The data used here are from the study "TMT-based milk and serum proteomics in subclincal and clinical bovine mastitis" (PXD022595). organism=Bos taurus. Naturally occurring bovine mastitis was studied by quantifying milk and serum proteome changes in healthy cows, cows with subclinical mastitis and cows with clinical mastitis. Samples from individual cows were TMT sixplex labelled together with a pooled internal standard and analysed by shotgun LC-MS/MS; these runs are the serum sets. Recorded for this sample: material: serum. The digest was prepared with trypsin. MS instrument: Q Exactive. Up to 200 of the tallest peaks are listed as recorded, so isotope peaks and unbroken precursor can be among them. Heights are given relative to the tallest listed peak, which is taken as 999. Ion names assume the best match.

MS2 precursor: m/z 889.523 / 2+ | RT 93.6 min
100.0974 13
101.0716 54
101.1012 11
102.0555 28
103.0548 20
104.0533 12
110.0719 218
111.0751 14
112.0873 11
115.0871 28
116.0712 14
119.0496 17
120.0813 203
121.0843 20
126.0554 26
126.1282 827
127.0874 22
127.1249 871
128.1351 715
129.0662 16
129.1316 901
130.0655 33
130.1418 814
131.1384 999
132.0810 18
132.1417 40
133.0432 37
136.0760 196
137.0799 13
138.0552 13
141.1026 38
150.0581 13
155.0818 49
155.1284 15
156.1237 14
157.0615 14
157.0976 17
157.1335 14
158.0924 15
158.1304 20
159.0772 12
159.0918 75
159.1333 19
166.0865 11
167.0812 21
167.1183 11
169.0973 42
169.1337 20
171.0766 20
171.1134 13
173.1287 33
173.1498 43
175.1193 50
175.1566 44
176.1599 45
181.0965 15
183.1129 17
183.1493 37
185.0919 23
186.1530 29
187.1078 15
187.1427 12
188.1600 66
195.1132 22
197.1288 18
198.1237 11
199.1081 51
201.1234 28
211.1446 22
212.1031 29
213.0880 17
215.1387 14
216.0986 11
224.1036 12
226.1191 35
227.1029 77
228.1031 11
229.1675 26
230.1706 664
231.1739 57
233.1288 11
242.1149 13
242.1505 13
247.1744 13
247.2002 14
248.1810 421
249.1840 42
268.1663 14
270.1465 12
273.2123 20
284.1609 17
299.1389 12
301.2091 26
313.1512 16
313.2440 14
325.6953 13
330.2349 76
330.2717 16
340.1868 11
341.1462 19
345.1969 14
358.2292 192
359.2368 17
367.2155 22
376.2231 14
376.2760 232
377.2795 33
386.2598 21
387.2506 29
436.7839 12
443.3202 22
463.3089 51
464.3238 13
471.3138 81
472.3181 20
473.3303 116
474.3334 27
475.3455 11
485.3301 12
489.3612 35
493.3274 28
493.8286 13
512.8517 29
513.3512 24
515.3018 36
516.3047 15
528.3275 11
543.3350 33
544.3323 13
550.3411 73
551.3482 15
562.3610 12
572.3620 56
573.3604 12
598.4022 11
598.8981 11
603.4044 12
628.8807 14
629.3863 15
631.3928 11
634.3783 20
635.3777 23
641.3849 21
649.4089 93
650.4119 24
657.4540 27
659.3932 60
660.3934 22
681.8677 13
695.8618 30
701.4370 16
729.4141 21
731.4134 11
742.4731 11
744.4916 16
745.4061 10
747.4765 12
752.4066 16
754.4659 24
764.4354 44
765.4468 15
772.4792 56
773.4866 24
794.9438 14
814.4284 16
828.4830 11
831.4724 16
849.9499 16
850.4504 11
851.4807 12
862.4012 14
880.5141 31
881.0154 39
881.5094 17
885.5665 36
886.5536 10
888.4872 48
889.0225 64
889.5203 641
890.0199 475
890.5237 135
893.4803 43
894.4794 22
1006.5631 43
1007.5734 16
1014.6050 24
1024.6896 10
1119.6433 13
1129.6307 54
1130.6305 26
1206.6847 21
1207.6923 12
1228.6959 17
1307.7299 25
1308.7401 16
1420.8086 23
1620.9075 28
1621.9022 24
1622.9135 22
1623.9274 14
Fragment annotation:
mz,ion
376.28,y1
463.31,y2
550.34,y3
649.41,y4
764.44,y5
893.48,y6
1006.56,y7
1119.64,y8
1206.68,y9
1307.73,y10
1420.81,y11
358.23,b1
471.31,b2
572.36,b3
659.39,b4
772.48,b5
885.57,b6
1014.61,b7
1129.63,b8
1228.70,b9
631.39,y4-18
641.38,b4-18
754.47,b5-18
330.23,a1
443.32,a2
880.51,parent-18^2
881.02,parent-17^2
889.52,parent^2
101.07,imm. Q
102.06,imm. E
230.17,cleaved tag
126.13,reporter ion
127.12,reporter ion
128.14,reporter ion
129.13,reporter ion
130.14,reporter ion
131.14,reporter ion
132.14,reporter ion+i
231.17,cleaved tag+i
377.28,y1+i
472.32,b2+i
551.35,y3+i
573.36,b3+i
650.41,y4+i
660.39,b4+i
773.49,b5+i
881.51,parent-17^2+i
890.02,parent^2+i
890.52,parent^2+2i
894.48,y6+i
1007.57,y7+i
1130.63,b8+i
1207.69,y9+i
1308.74,y10+i
Peptide call: [+229.1629]-QLTSLLEDVSSK[+229.1629] - firm
Modifications: a TMT 6/10/11-plex tag on the N-terminus and a TMT 6/10/11-plex tag on K12 | Matched intensity: 68% | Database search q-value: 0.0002 | Species: Bos taurus | Observed mass: 1777.031 Da | Order taken from the database: none